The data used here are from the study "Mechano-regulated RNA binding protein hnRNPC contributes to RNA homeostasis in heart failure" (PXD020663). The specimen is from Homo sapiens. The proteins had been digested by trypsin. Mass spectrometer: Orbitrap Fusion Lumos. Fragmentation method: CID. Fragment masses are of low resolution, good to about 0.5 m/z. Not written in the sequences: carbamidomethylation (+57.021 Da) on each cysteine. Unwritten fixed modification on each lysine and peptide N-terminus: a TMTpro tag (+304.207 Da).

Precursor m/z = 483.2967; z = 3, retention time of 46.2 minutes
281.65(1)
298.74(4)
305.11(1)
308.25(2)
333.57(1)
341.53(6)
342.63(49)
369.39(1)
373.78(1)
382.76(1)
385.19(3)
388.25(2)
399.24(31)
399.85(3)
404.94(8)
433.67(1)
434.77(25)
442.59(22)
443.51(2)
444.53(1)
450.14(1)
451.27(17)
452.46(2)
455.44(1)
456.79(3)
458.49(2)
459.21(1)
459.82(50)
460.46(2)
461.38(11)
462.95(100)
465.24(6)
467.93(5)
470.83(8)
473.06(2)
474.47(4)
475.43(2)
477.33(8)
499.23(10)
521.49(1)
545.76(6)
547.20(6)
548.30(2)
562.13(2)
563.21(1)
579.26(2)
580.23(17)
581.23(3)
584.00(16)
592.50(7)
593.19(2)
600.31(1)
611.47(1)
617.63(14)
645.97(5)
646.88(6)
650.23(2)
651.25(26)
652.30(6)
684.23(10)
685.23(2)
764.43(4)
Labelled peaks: {"y2": 580.23, "y3": 651.25, "y4": 764.43, "b2": 547.20, "b3": 684.23, "b3^2": 342.63, "b4^2": 399.24, "b5^2": 434.77, "b6^2": 499.23, "y1 or y5^2": 451.27, "parent-H2O^3": 477.33, "b2 isotope": 548.30, "y2 isotope": 581.23, "y3 isotope": 652.30, "b3 isotope": 685.23}
ID: LEHLAEK, probability 0.95
Calculated mass: 1446.8692 Da
Mass error: -0.6 ppm
Intensity explained: 40%
Backbone bonds with an ion: 5 of 6
Species: Homo sapiens
Precursor neutral mass: 1446.868 Da